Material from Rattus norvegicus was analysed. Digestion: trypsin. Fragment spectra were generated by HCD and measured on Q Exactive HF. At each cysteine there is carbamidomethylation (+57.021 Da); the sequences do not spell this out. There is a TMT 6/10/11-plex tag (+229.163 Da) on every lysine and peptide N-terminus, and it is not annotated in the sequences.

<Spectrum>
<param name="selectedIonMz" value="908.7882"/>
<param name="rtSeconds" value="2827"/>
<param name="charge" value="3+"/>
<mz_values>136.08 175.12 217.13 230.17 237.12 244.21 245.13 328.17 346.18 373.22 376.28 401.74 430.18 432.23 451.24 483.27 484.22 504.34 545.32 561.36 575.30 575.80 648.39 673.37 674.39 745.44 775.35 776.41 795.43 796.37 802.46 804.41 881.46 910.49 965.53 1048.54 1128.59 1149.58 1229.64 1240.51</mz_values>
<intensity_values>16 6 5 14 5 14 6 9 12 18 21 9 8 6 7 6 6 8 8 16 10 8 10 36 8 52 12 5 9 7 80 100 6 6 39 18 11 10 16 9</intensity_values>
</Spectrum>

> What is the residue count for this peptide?
Number of residues: 20.

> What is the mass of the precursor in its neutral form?
Neutral mass: 2723.343 Da; formula: (m/z − 1.00728) × 3.

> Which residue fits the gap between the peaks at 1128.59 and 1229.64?
For a gap of 101.05, the match is threonine (T), with residue mass 101.05.

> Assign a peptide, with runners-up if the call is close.
SDIQMPFTCSVTYYGPSGQK
Confidence in the match: 0.99

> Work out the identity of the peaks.
804.41 → b5
802.46 → y6
745.44 → y5
965.53 → y7
673.37 → b4
376.28 → y1
373.22 → y5(2+)
1048.54 → b7
561.36 → y3
1229.64 → y9
136.08 → immonium Y
230.17 → tag ion
346.18 → PFT internal
1128.59 → y8
1149.58 → b8
648.39 → y4
401.74 → y6(2+)
328.17 → PFT-H2O internal
545.32 → b3
504.34 → y2
432.23 → b2
245.13 → PF internal
483.27 → y7(2+)
217.13 → PF-CO internal

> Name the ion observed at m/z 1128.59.
The identity of the m/z 1128.59 peak is y8: the last 8 residues (YYGPSGQK), charge 1+.

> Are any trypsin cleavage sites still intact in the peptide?
No, none.

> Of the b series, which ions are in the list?
b2, b3, b4, b5, b7 and b8.